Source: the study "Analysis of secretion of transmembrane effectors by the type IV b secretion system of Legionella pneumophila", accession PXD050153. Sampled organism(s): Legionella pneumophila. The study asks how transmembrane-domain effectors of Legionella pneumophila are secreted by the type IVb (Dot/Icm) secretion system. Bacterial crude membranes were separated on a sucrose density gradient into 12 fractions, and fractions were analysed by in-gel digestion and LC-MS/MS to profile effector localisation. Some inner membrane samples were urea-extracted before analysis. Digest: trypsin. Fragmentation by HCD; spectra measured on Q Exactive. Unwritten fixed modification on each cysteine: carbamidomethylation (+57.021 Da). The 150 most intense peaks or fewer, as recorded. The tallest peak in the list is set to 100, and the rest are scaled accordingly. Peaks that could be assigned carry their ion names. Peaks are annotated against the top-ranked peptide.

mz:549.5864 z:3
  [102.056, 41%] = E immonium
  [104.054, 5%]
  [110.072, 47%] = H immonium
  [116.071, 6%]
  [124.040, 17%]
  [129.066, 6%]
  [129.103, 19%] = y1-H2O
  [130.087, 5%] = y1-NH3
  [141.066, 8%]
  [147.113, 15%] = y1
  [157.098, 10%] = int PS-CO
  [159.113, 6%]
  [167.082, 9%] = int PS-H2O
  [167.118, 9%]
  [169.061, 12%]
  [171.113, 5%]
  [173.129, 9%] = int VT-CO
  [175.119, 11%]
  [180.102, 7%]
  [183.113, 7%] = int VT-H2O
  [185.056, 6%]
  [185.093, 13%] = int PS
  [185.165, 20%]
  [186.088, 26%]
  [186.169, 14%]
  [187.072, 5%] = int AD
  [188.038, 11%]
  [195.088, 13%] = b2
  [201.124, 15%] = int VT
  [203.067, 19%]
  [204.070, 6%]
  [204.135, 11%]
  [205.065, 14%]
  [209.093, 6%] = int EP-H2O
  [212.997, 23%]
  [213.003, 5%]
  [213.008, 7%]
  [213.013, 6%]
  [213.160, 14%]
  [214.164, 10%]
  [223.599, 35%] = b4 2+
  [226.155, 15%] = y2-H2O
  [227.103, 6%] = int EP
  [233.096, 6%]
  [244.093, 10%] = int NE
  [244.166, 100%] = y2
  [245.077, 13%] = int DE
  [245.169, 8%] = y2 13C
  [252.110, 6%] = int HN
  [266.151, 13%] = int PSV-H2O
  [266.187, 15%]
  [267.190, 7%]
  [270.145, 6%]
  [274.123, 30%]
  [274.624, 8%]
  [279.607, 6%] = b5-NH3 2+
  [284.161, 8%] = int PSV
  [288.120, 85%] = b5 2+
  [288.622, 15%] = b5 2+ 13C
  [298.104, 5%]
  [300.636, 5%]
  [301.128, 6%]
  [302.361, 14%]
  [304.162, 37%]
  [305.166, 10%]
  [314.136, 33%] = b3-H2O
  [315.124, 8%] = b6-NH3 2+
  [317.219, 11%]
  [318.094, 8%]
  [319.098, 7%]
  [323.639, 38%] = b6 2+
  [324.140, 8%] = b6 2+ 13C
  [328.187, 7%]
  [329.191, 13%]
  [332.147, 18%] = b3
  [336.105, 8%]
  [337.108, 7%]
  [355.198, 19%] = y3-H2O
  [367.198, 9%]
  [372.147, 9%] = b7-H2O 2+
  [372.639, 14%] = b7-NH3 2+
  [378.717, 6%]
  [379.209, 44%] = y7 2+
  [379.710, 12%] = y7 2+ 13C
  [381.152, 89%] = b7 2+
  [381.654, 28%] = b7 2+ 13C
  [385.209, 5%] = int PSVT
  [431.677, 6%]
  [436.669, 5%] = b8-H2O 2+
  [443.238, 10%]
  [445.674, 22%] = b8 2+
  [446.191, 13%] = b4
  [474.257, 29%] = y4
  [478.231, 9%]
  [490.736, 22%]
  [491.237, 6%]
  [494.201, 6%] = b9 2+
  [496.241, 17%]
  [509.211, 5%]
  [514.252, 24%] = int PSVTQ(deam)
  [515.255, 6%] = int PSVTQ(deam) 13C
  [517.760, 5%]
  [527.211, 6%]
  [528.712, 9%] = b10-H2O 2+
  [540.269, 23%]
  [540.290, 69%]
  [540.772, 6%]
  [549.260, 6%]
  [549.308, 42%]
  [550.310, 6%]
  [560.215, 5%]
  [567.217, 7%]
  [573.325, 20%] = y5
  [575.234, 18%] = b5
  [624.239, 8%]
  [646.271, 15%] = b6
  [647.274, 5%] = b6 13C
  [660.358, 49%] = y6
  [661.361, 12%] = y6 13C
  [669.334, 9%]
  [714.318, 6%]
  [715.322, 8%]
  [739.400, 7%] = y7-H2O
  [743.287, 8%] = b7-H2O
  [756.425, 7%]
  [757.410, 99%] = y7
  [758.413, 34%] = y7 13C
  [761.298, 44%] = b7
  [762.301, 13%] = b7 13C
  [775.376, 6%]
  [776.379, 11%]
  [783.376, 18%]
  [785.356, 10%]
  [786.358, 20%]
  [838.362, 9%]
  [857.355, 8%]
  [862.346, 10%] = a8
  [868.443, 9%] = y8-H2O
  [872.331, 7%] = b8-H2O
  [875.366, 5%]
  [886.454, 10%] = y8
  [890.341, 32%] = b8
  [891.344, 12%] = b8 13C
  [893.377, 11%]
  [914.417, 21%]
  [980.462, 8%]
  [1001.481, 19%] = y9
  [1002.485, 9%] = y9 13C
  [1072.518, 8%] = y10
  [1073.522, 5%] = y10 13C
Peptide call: HGHNEADEPSVTQ(deam)PK
Conf.: 95%
Modifications: deamidation on Q13
Elemental formula: C68H103N21O27
Calculated monoisotopic mass: 1645.7332 Da
Share of listed intensity explained: 61%
Cleavages seen: 12 of 14
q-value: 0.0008